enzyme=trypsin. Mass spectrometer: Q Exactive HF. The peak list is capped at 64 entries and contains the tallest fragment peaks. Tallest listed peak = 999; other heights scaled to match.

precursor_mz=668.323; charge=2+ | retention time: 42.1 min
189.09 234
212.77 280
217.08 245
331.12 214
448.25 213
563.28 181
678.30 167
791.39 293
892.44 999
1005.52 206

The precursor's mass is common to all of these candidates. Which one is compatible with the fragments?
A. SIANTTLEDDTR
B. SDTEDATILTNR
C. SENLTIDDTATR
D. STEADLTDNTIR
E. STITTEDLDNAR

Option C. Ion matches (b and y): 0 for A, 0 for B, 8 for C, 1 for D and 1 for E.

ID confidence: almost certain
Fragment matches: [(189.09, "a2"), (217.08, "b2"), (331.12, "b3"), (448.25, "y4"), (563.28, "y5"), (678.30, "y6"), (791.39, "y7"), (892.44, "y8"), (1005.52, "y9")]